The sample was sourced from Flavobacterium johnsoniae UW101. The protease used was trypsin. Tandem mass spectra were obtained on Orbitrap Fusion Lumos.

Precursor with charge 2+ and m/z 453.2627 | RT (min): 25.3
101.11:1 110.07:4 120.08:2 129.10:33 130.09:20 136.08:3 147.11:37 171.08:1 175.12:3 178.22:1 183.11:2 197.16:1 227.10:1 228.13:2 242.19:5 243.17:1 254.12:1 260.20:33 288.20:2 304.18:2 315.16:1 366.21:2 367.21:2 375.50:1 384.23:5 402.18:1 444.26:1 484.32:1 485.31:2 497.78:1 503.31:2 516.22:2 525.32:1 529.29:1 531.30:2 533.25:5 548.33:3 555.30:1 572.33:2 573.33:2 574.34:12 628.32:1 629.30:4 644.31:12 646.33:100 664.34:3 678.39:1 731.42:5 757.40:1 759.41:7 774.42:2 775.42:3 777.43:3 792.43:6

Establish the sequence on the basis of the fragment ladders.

Precursor record: m/z 453.2627 | charge 2+ | neutral mass 904.511 Da.

y ions read from the C-terminal end; the starting point is water plus a proton (19.018):
y1 147.11: +128.09 = K
y2 260.20: +113.09 = L/I
y 678.39: +418.19 = a gap (residues unknown)
y 792.43: +114.04 = N
Last y ion to whole peptide (MH+): 113.09 = L/I

b series, N-terminal residue first, counted from a proton (1.007):
b2 228.13: +227.12 = a gap that fits A + R, or L/I + N, or Q + V (order open)
b3 384.23: +156.10 = R
b4 531.30: +147.07 = F
b5 646.33: +115.03 = D
b6 759.41: +113.08 = L/I
Final b -> MH+ less water: 128.10 = K

Spectrum assigned to LNRFDLK (calc. 904.513 Da). Caveat: nothing in these steps tells L from I.

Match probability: 99%
Peak labels: 147.11 -> y1, 260.20 -> y2, 678.39 -> y5, 792.43 -> y6, 228.13 -> b2, 384.23 -> b3, 531.30 -> b4, 646.33 -> b5, 759.41 -> b6, 129.10 -> y1-H2O, 130.09 -> y1-NH3, 242.19 -> y2-H2O, 243.17 -> y2-NH3, 774.42 -> y6-H2O, 367.21 -> b3-NH3, 628.32 -> b5-H2O, 629.30 -> b5-NH3, 315.16 -> b5-NH3++, 503.31 -> a4, 731.42 -> a6, 444.26 -> prec-H2O++, 304.18 -> int RF, 533.25 -> int NRFD, 101.11 -> immonium K, 120.08 -> immonium F